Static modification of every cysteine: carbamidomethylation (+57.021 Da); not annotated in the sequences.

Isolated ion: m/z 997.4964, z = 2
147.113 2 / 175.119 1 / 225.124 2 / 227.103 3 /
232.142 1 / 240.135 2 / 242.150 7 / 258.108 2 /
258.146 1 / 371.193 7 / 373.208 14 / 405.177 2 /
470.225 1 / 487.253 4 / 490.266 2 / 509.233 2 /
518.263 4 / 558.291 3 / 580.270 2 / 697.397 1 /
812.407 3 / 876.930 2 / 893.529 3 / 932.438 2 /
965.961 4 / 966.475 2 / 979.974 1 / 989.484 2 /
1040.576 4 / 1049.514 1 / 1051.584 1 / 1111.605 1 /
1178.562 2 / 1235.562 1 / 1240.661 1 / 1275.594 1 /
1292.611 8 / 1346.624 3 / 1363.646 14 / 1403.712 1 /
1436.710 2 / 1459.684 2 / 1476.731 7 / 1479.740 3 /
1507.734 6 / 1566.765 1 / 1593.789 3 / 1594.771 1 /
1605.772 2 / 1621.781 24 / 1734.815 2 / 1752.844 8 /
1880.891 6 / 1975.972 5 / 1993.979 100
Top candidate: IQEFLANEENILANPEK and a sodium ion in place of a proton (+21.982 Da), position not fixed by the fragments
P(correct): 90%
From protein: OPT oligopeptide transporter (SMACR_03063, A0A8S8ZU29)
Neutral mass: 1992.978 Da
Annotated peaks:
y1: 147.113
b2-NH3: 225.124
internal PE: 227.103
b2: 242.150
internal QE: 258.108
y2-H2O: 258.146
b3: 371.193
y3: 373.208
internal QEF: 405.177
y4-NH3: 470.225
y4: 487.253
a4: 490.266
b4: 518.263
y5: 558.291
y14++: 812.407
y15++: 876.930
y16-NH3++: 932.438
y9: 1049.514
y10: 1178.562
y11-NH3: 1275.594
y11: 1292.611
y12-NH3: 1346.624
y12: 1363.646
b12: 1436.710
y13: 1476.731
a13: 1479.740
b13: 1507.734
a14: 1593.789
y14-H2O: 1605.772
b14: 1621.781
y15-H2O: 1734.815
y15: 1752.844
y16: 1880.891
precursor: 1993.979

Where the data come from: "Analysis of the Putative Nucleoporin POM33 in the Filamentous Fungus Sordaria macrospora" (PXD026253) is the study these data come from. This sample is of Sordaria macrospora origin. The sample: material: mycelium; medium: biomalt maize medium (BMM), liquid; time: 3 days growth; extract: anti-TagRFP-T pulldown, in-gel tryptic digest. The proteins had been digested by trypsin. The measurements were made on Q Exactive HF. These are deconvoluted peaks, so an ion of higher charge, the precursor included, can appear at its 1+ m/z.